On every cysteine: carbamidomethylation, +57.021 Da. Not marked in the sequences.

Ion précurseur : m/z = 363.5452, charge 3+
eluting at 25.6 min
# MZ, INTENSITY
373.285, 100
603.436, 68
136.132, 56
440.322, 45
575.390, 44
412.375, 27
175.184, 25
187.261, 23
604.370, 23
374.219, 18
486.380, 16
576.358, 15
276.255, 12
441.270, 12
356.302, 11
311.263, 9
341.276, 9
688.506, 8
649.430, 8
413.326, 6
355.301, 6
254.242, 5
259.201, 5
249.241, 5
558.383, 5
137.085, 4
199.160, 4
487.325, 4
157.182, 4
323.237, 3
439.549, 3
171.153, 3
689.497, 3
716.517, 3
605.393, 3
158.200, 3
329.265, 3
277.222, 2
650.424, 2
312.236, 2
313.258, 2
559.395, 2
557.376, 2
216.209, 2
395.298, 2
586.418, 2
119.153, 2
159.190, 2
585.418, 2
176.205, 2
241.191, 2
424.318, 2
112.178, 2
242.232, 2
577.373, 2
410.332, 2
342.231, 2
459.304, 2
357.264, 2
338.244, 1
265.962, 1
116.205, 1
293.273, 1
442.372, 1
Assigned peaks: nothing assigned
Leading candidate: RPSVYLPTR - weak, 60%

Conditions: The method of fragmentation was HCD. No biological sample was used; the peptides were synthesised.